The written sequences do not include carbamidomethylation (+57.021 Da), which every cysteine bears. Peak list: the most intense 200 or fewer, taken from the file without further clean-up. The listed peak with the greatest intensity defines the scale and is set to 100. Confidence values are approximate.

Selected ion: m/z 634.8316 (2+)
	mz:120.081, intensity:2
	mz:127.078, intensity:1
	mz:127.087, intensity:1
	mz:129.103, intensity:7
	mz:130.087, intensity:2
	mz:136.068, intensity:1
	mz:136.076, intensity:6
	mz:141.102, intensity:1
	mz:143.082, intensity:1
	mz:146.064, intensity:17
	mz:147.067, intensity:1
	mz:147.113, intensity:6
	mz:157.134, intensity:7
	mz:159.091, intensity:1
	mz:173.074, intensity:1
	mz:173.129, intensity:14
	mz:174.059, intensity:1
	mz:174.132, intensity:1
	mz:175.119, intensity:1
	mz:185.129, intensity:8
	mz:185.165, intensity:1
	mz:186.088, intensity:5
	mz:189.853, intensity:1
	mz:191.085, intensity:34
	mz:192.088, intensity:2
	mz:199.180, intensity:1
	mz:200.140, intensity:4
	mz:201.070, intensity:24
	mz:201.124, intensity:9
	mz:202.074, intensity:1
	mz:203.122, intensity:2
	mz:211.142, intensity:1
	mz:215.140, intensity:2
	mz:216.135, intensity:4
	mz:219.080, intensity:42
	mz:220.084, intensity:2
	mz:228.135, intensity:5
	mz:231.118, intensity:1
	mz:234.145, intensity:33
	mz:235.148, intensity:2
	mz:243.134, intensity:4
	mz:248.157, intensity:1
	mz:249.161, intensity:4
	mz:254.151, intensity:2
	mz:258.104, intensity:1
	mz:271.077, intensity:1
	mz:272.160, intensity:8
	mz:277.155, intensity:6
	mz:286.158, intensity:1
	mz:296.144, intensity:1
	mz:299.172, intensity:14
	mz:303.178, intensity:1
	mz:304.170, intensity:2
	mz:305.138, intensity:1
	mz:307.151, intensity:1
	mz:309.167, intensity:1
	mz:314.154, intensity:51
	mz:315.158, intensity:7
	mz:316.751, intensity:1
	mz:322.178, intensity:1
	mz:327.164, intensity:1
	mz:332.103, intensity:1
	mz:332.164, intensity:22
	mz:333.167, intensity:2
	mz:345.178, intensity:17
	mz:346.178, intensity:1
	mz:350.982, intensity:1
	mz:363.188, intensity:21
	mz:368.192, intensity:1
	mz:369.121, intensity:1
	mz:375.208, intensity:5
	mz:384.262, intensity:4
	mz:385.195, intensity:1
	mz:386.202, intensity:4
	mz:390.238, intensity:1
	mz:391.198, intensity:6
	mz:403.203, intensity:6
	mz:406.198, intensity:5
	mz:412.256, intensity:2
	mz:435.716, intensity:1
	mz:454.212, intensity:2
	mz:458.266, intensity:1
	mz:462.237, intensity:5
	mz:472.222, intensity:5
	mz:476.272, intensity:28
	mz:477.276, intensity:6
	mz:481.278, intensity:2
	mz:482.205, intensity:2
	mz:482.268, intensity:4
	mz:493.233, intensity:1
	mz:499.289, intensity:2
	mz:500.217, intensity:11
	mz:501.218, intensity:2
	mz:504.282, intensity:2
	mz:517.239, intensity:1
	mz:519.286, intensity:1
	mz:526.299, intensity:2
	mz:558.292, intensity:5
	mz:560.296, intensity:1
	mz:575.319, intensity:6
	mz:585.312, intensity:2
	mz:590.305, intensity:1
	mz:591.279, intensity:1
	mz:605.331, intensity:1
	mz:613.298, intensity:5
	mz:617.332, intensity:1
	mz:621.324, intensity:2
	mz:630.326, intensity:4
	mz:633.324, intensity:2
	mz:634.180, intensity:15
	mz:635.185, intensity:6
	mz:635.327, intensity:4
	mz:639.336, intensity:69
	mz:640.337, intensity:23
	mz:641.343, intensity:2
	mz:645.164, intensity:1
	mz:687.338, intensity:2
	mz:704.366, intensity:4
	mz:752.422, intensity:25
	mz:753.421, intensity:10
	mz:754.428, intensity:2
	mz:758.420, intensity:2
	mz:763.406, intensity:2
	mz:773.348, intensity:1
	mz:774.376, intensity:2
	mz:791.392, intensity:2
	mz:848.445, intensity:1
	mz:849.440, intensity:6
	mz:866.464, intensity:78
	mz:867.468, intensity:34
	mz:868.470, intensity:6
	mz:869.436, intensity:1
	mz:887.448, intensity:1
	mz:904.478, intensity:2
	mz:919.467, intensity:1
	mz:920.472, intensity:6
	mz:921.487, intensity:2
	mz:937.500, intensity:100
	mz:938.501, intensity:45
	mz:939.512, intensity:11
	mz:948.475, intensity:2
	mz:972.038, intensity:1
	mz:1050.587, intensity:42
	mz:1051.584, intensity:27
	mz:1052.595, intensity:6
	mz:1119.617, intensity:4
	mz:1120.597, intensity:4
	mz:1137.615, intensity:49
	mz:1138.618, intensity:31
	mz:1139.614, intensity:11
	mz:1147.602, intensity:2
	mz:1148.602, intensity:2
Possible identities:
#1 MSLANIYLESK: 0.99
Modified residues: none
Molecular formula: C56H93N13O18S
Bond coverage: 10 of 10
Species: Homo sapiens
Order not shown by the fragments: none
Annotation:
y1: 147.11
y2: 234.15
y3: 363.19
y4: 476.27
y5: 639.34
y6: 752.42
y7: 866.46
y8: 937.50
y9: 1050.59
y10: 1137.62
b2: 219.08
b3: 332.16
b4: 403.20
b6: 630.33
y1-18: 129.10
y1-17: 130.09
y2-18: 216.14
y3-18: 345.18
y4-18: 458.27
y5-18: 621.32
y7-18: 848.45
y7-17: 849.44
y8-17: 920.47
y10-17: 1120.60
b2-18: 201.07
b3-18: 314.15
b4-18: 385.20
b5-17: 500.22
b6-17: 613.30
a2: 191.09
a3: 304.17
a4: 375.21
int LA-28: 157.13
int SL-28: 173.13
int LA: 185.13
int AN: 186.09
int NI-28: 200.14
int SL: 201.12
int LE-28: 215.14
int NI: 228.14
int LE: 243.13
int IY-28: 249.16
int SLA-18: 254.15
int SLA: 272.16
int IY: 277.16
int LAN: 299.17
int SLAN: 386.20
int IYL: 390.24
int NIY: 391.20
int YLE: 406.20
int LANI: 412.26
int ANIY: 462.24
int YLES: 493.23
int NIYL: 504.28
int IYLE: 519.29
Y immonium: 136.08
int SL-28+i: 174.13
a2+i: 192.09
b2-18+i: 202.07
b2+i: 220.08
y2+i: 235.15
b3-18+i: 315.16
b3+i: 333.17
y3-18+i: 346.18
y4+i: 477.28
b5-17+i: 501.22
y5+i: 640.34
y5+2i: 641.34
y6+i: 753.42
y6+2i: 754.43
y7+i: 867.47
y7+2i: 868.47
y8+i: 938.50
y8+2i: 939.51
y9+i: 1051.58
y9+2i: 1052.60
y10+i: 1138.62
y10+2i: 1139.61

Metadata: The analysed material came from Homo sapiens. The proteins underwent trypsin digestion. Spectra were acquired by HCD fragmentation.